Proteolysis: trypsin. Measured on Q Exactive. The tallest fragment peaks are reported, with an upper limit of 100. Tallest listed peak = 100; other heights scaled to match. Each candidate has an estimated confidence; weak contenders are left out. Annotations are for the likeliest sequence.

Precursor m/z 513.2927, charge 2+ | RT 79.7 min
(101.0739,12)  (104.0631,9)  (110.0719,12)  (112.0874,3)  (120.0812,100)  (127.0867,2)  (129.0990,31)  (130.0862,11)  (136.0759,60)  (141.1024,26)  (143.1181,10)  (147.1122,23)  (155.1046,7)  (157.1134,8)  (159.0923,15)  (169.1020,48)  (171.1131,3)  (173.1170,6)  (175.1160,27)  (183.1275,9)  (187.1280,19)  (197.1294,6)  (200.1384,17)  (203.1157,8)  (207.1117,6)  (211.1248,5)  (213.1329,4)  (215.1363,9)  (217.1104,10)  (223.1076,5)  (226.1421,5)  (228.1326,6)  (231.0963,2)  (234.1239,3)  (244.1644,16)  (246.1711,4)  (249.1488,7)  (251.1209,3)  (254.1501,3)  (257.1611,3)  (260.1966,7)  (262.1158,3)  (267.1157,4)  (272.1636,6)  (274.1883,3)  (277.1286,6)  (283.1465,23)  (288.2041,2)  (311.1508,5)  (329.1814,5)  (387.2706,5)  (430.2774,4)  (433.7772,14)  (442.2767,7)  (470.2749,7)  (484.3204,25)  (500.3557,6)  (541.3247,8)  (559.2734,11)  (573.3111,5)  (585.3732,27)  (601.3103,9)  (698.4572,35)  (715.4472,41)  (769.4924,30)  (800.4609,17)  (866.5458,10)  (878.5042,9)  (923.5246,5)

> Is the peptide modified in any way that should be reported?
No, none to report.

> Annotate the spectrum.
immonium R-NH3 = 112.0874, immonium F = 120.0812, immonium Y = 136.0759, y(1) = 175.1160, y(2)-NH3 = 257.1611, y(2) = 274.1883, a(2) = 283.1465, internal SQL = 329.1814, y(3) = 387.2706, y(4) = 500.3557, y(6) = 715.4472, y(7) = 878.5042

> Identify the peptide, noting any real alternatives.
1. FYSQLIVR (0.99)